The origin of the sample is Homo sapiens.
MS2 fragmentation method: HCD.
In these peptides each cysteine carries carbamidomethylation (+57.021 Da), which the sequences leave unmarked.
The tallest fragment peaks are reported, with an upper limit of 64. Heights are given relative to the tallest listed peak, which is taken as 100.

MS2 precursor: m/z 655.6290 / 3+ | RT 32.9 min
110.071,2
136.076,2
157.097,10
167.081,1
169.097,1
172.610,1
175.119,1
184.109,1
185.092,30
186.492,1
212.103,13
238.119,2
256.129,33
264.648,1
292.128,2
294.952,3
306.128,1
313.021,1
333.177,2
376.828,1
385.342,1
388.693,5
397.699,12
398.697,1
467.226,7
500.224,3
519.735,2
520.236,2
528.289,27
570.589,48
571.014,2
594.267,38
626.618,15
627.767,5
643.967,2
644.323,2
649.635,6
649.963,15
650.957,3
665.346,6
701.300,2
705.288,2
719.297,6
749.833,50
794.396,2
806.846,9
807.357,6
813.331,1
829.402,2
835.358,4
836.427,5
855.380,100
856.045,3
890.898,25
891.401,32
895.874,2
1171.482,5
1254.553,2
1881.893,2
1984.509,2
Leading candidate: SPAPNPFSEEDEHPQQR
Probability correct: 99%
Mods: none | Formula: C83H121N25O31 | Mass error: -0.4 ppm | Explained intensity: 86% | Protein match: Rabenosyn-5 (RBSN, Q9H1K0) | Residues: 684-700 | Taxon: Homo sapiens | Neutral mass: 1963.865 Da
Marked peaks: imm H at 110.071; a2 at 157.097; b2-H2O at 167.081; int. PA at 169.097; y1 at 175.119; int. PN-CO at 184.109; b2 at 185.092; int. PN at 212.103; b3-H2O at 238.119; b3 at 256.129; y4++ at 264.648; y5++ at 333.177; y6-H2O++ at 388.693; y6++ at 397.699; b5 at 467.226; y8++ at 519.735; y8++ iso1 at 520.236; y4 at 528.289; y14+++ at 570.589; y15+++ at 594.267; y16+++ at 626.618; y10++ at 627.767; y5 at 665.346; y11++ at 701.300; b13++ at 719.297; y12++ at 749.833; y6 at 794.396; y13++ at 806.846; y14++ at 855.380; y15++ at 890.898; y7-H2O at 891.401; b16++ at 895.874; b11 at 1171.482